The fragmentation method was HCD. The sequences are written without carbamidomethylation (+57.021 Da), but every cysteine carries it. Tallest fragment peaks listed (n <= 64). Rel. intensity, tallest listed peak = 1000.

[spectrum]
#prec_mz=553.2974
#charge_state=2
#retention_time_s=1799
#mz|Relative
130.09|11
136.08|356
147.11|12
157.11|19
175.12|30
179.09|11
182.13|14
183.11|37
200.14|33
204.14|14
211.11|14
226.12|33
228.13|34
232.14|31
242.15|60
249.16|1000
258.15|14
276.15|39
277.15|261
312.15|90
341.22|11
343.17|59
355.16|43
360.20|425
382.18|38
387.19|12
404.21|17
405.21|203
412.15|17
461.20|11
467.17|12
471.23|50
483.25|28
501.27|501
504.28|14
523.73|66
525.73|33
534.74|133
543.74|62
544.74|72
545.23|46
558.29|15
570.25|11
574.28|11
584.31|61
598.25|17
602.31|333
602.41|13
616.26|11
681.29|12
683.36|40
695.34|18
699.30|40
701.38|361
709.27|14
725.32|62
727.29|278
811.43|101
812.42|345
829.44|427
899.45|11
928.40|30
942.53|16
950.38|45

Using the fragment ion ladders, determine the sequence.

The precursor is at m/z 553.2974, its charge is 2+, and its neutral mass is 1104.580 Da.

The y series is read from the C-terminus and starts from water plus a proton (19.018):
y1 147.11: +128.09 = K
y2 276.15: +129.04 = E
y3 404.21: +128.06 = Q
y4 501.27: +97.06 = P
y5 602.31: +101.04 = T
y6 701.38: +99.07 = V
y7 829.44: +128.06 = Q
y8 942.53: +113.09 = L/I
The whole peptide (MH+) lies 163.06 above the last y ion, matching Y

Take a proton (1.007) as the start and read the b series from the N-terminus:
b2 277.15: +276.14 = a mass that would fit L/I + Y
b3 405.21: +128.06 = Q
b4 504.28: +99.07 = V

YIQVTPQEK is the matched peptide, and its calculated mass is 1104.582 Da. Note that the steps do not separate L from I.

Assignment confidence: almost certain, 99%
Fragment assignments: [(130.09, "y1-NH3"), (136.08, "imm(Y)"), (147.11, "y1"), (200.14, "int. QV-CO"), (226.12, "int. PQ"), (228.13, "int. QV"), (242.15, "int. IQ"), (249.16, "a2"), (258.15, "y2-H2O"), (276.15, "y2"), (277.15, "b2"), (341.22, "int. IQV"), (355.16, "int. PQE"), (387.19, "y3-NH3"), (404.21, "y3"), (405.21, "b3"), (483.25, "y4-H2O"), (501.27, "y4"), (504.28, "b4"), (584.31, "y5-H2O"), (602.31, "y5"), (701.38, "y6"), (811.43, "y7-H2O"), (829.44, "y7"), (942.53, "y8")]